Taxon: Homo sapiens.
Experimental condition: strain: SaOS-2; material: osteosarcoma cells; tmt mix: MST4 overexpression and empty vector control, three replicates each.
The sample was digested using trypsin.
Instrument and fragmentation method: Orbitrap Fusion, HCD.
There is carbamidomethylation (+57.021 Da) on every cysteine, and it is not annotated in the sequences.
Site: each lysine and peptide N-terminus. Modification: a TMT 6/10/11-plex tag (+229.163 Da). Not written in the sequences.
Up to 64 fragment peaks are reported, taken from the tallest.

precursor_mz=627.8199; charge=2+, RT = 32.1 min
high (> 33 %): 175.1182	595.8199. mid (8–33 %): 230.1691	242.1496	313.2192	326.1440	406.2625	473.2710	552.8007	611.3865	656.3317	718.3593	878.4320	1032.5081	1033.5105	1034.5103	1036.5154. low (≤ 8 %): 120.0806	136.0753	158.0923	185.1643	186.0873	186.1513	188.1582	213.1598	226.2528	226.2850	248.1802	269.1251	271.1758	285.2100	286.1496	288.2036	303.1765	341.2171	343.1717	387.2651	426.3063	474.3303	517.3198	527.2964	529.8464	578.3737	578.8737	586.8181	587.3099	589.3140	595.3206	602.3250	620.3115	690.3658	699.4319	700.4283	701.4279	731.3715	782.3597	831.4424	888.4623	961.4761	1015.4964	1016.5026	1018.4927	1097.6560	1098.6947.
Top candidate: M[Oxidation]FEELGQR
Match probability: 0.90
Modified residues: oxidation on M1; Molecular formula: C51[13C]4H88N13[15N]O17S; Theoretical neutral mass: 1253.6277 Da; Precursor mass error: -2.0 ppm; Explained intensity: 43%; Protein: Heat shock protein 105 kDa (HSPH1, Q92598); Protein positions: 715-722; Species: Homo sapiens; Observed mass: 1253.625 Da; Order not shown by the fragments: L5-G6
Fragment ions: [(120.0806, "imm(F)"), (158.0923, "y1-NH3"), (175.1182, "y1"), (230.1691, "tag ion"), (286.1496, "y2-NH3"), (303.1765, "y2"), (343.1717, "y3-NH3"), (589.3140, "b3-CH4SO"), (595.8199, "p-CH4SO^2"), (602.3250, "y5"), (718.3593, "b4-CH4SO"), (731.3715, "y6"), (782.3597, "b4"), (831.4424, "b5-CH4SO"), (878.4320, "y7"), (888.4623, "b6-CH4SO")]